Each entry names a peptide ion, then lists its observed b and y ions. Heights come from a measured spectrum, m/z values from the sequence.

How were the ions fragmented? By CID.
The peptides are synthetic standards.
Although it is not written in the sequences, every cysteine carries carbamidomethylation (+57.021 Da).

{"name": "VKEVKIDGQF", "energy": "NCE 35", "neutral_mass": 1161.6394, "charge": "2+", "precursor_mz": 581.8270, "mass": [166.086,228.171,294.145,351.166,357.213,406.747,435.258,456.282,466.193,468.245,499.287,532.293,697.461,707.372,806.441,812.488,869.509,935.483,997.568,1063.578], "height": [20,170,20,40,170,30,20,170,70,40,589,519,200,260,300,220,60,999,100,20], "ann": ["y1","b2","y2","y3","b3","b7^2+","b8^2+","b4","y4","y8^2+","b9^2+","y9^2+","b6","y6","y7","b7","b8","y8","b9","y9"]}

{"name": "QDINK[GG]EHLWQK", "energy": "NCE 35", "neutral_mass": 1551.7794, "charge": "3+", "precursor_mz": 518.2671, "mass": [147.113,244.093,275.171,356.200,357.177,420.722,421.704,461.251,471.220,490.233,541.791,546.775,574.335,598.812,639.815,655.354,703.844,711.394,713.358,840.436], "height": [10,30,30,160,80,260,20,260,20,50,400,20,210,919,50,320,110,999,50,20], "ann": ["y1","b2","y2","y5^2+","b3","y6^2+","b6^2+","y3","b4","b7^2+","y7^2+","b8^2+","y4","y8^2+","b9^2+","y9^2+","b10^2+","y5","b5","y6"]}

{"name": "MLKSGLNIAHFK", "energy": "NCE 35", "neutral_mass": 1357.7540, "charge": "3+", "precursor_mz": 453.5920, "mass": [147.113,187.117,216.124,230.633,245.132,251.642,294.181,308.184,315.686,365.206,372.707,373.227,421.748,429.249,431.240,460.259,493.775,502.277,517.280,533.297,557.822,606.832,614.364,615.361,630.364,729.404,744.407,857.491,986.542], "height": [20,30,20,70,70,30,80,120,30,130,140,50,20,150,130,10,130,430,10,90,739,80,999,210,140,50,160,20,30], "ann": ["y1","b3^2+","y3^2+","b4^2+","b2","y4^2+","y2","y5^2+","b6^2+","y6^2+","b7^2+","b3","y7^2+","b8^2+","y3","b4","y9^2+","y4","b5","b10^2+","y10^2+","b11^2+","y11^2+","y5","b6","y6","b7","b8","y9"]}

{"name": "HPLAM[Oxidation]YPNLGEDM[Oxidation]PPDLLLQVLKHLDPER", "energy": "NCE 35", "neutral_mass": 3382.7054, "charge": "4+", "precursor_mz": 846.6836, "mass": [283.641,315.166,348.203,365.173,369.549,383.696,401.214,412.235,413.699,419.240,449.930,470.721,487.624,504.285,516.241,525.319,527.263,553.819,555.774,563.661,566.276,596.012,620.295,628.363,629.325,674.391,677.808,715.717,729.339,730.933,751.326,758.731,766.384,777.739,787.475,799.853,815.433,826.392,873.450,885.799,893.515,894.479,905.892,919.136,940.435,942.041,956.831,962.434,995.173,1007.563,1015.559,1018.976,1027.524,1050.538,1053.519,1070.538,1073.072,1075.518,1082.889,1106.632,1110.540,1137.594,1139.548,1166.104,1189.082,1222.646,1234.690,1239.583,1245.624,1279.668,1309.672,1354.610,1378.201,1434.743,1483.244,1501.645], "height": [10,20,20,20,10,40,100,30,30,10,10,40,20,30,40,20,160,30,90,30,60,30,110,400,90,40,200,160,200,90,250,110,160,160,80,150,230,290,40,100,170,120,90,70,210,999,90,70,80,70,210,100,90,110,300,100,320,100,70,70,90,130,130,350,30,40,20,50,20,30,10,40,20,20,20,40], "ann": ["b5^2+","y5^2+","b3","b6^2+","y9^3+","y6^2+","y3","y10^3+","b7^2+","b4","y11^3+","b8^2+","y12^3+","y8^2+","y4","y13^3+","b9^2+","y9^2+","b10^2+","y14^3+","b5","y15^3+","b11^2+","y16^3+","y5","y11^2+","b12^2+","y18^3+","b6","y12^2+","b13^2+","y19^3+","y6","y20^3+","y13^2+","b14^2+","y21^3+","b7","b23^3+","y23^3+","y15^2+","y7","b16^2+","b24^3+","b8","y16^2+","b25^3+","b17^2+","b26^3+","y8","y17^2+","b18^2+","b27^3+","y27^3+","b9","b28^3+","y18^2+","b19^2+","y28^3+","y9","b10","y19^2+","b20^2+","y20^2+","b21^2+","y21^2+","y10","b11","b22^2+","y22^2+","b23^2+","b12","b24^2+","b25^2+","y25^2+","b13"]}

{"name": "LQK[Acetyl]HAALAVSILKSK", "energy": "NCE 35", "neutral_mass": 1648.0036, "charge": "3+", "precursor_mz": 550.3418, "mass": [234.145,242.150,294.708,338.224,346.198,362.240,387.758,402.740,412.255,423.276,438.259,475.324,479.818,487.793,515.337,531.309,587.851,588.408,619.385,620.352,644.393,675.440,691.389,704.438,708.440,751.956,768.467,774.508,804.473,845.545,875.510,958.630,974.578,1061.610], "height": [30,90,10,50,40,50,70,40,40,50,180,190,40,90,50,100,20,130,110,30,20,480,60,999,40,50,70,170,60,110,140,30,40,10], "ann": ["y2","b2","y5^2+","y6^2+","b6^2+","y3","y7^2+","b7^2+","b3","y8^2+","b8^2+","y4","y9^2+","b9^2+","y10^2+","b10^2+","b11^2+","y5","y12^2+","b5","b12^2+","y6","b6","y13^2+","b13^2+","b14^2+","y14^2+","y7","b7","y8","b8","y9","b9","b10"]}

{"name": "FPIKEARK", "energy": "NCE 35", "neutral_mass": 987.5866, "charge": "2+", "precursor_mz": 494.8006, "mass": [245.128,252.150,303.214,308.179,316.198,358.213,372.740,374.251,421.266,486.307,503.294,615.350,631.389,744.473,841.525,842.488], "height": [100,10,20,20,20,70,120,170,999,629,230,80,310,220,20,30], "ann": ["b2","y4^2+","y2","b5^2+","y5^2+","b3","y6^2+","y3","y7^2+","b4","y4","b5","y5","y6","y7","b7"]}

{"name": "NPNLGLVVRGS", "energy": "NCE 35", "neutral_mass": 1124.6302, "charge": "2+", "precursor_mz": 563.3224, "mass": [212.103,319.172,326.146,418.241,439.230,457.775,482.290,496.251,506.301,510.801,517.309,609.336,630.393,687.415,708.404,800.499,807.472,914.542,963.573,1020.595], "height": [80,140,60,230,240,30,330,160,370,420,300,90,120,999,90,320,80,90,10,30], "ann": ["b2","y3","b3","y4","b4","y9^2+","b9^2+","b5","y10^2+","b10^2+","y5","b6","y6","y7","b7","y8","b8","y9","b9","b10"]}